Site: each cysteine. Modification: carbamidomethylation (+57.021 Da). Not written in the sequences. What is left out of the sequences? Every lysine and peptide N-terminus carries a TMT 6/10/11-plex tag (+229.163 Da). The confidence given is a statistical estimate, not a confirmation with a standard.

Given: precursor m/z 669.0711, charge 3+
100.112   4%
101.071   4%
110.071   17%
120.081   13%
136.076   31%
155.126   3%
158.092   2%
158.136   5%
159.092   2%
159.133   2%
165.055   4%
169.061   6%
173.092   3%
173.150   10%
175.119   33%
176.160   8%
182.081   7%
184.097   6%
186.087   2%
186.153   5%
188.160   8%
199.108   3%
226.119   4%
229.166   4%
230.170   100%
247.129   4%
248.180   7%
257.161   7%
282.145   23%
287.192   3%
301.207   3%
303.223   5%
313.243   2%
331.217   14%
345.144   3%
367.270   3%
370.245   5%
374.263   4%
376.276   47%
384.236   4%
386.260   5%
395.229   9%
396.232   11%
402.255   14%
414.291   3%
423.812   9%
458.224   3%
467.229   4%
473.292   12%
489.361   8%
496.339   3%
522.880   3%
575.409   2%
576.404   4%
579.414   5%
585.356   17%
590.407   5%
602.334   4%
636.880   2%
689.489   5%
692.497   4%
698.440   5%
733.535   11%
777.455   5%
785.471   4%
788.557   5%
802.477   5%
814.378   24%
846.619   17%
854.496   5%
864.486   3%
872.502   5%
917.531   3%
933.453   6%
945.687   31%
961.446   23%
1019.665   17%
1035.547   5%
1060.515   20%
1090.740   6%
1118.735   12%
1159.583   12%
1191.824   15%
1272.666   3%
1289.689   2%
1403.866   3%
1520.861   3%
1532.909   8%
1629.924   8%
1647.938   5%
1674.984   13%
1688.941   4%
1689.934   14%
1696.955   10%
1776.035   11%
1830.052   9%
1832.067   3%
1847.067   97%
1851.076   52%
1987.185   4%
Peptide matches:
- TAAEN[Ammonia-loss]DFVVLKK (medium)
Ions assigned: 120.08 -> F immonium, 230.17 -> intact tag, 303.22 -> a1, 331.22 -> b1, 367.27 -> y2²⁺, 374.26 -> a2, 376.28 -> y1, 402.26 -> b2, 423.81 -> y3²⁺, 473.29 -> b3, 522.88 -> y5²⁺, 602.33 -> b4, 733.54 -> y2, 802.48 -> y10²⁺, 814.38 -> b6, 846.62 -> y3, 933.45 -> a7, 945.69 -> y4, 961.45 -> b7, 1060.52 -> b8, 1159.58 -> b9, 1191.82 -> y6, 1272.67 -> b10, 1403.87 -> y8, 1532.91 -> y9, 1629.92 -> b11, 1674.98 -> y11

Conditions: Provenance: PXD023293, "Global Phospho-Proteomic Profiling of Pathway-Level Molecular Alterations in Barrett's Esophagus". Organism: Homo sapiens. The sample: material: esophageal biopsy; multiplexed: Barrett's esophagus, paired adjacent normal and non-Barrett's control biopsies. The proteins had been digested by trypsin. Recorded on Q Exactive HF-X. The peak lists were processed by MaxQuant, which moves fragments of known charge to their 1+ m/z.